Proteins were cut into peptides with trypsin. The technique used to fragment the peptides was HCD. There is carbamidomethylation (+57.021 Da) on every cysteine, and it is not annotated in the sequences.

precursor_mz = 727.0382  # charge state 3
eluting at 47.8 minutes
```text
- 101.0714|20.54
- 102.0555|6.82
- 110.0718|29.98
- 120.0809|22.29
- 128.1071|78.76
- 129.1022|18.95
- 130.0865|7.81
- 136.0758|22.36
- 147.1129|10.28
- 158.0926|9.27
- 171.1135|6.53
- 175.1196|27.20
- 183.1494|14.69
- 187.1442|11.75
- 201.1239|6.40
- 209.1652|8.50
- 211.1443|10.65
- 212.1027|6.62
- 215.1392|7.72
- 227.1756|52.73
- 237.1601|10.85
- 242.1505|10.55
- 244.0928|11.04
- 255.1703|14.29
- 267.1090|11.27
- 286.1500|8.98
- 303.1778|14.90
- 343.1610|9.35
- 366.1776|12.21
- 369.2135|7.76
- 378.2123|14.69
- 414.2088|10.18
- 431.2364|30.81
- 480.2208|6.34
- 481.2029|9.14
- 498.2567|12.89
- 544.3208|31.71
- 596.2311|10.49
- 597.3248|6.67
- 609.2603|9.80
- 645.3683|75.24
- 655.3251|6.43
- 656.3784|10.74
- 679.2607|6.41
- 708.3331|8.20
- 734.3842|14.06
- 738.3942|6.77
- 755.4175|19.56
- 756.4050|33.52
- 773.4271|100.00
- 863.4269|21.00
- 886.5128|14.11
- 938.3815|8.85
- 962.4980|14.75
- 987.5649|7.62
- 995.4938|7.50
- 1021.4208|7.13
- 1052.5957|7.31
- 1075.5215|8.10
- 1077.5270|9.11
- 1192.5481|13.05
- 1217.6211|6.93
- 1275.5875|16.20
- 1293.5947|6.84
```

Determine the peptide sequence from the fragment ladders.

At charge 3+, a precursor m/z of 727.0382 gives a neutral mass of 2178.093 Da.

y ions: C-terminus first, starting mass water plus a proton (19.018):
y1 175.1196: +156.1018 = R
y2 303.1778: +128.0582 = Q
y3 431.2364: +128.0586 = Q
y4 544.3208: +113.0844 = L/I
y5 645.3683: +101.0475 = T
y6 773.4271: +128.0588 = Q
y7 886.5128: +113.0857 = L/I
y8 987.5649: +101.0521 = T
y10 1217.6211: +230.0562 = a mass that would fit D + D
From: last y ion; to: whole peptide (MH+); difference: 961.48 = a gap, not read here

b ladder as read from the N-terminus, with a proton (1.007) as the base:
b? 255.1703: +254.1630 = a gap, not read here
b? 369.2135: +114.0432 = N
b? 498.2567: +129.0432 = E
b? 597.3248: +99.0681 = V
b? 734.3842: +137.0594 = H
b? 863.4269: +129.0427 = E
b? 962.4980: +99.0711 = V
b? 1077.5270: +115.0290 = D
b? 1192.5481: +115.0211 = D
b? 1293.5947: +101.0466 = T

What the steps support is {254.1630}NEVHEVDDTLQTLQQR; they leave the rest open. L is written for L/I.

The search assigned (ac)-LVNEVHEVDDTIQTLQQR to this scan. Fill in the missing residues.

(ac)-LV weighs 254.163, for the gap of 254.1630.
The whole peptide comes to 2178.092 Da, against 2178.093 measured.

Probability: 99%
Interpreted peaks: 773.43 [y(6)]; 128.11 [a(1)]; 645.37 [y(5)]; 227.18 [a(2)]; 756.41 [y(6)-NH3]; 544.32 [y(4)]; 431.24 [y(3)]; 110.07 [immonium H]; 175.12 [y(1)]; 863.43 [b(7)]; 101.07 [immonium Q]; 755.42 [y(6)-H2O]; 1275.59 [b(11)-H2O]; 303.18 [y(2)]; 962.50 [b(8)]; 378.21 [y(6)-H2O^2+]; 255.17 [b(2)]; 886.51 [y(7)]; 734.38 [b(6)]; 1192.55 [b(10)]; 498.26 [b(4)]; 366.18 [EVH internal]; 187.14 [TI-CO internal]; 267.11 [HE internal]; 244.09 [NE internal]; 237.16 [b(2)-H2O]; 242.15 [IQ internal]; 414.21 [y(3)-NH3]; 343.16 [VNE internal]; 158.09 [y(1)-NH3]; 481.20 [HEVD internal]; 1077.53 [b(9)]; 286.15 [y(2)-NH3]; 369.21 [b(3)]; 215.14 [TI internal]; 987.56 [y(8)]; 1217.62 [y(10)]; 1293.59 [b(11)]; 102.06 [immonium E]; 597.32 [b(5)]; 480.22 [NEVH internal]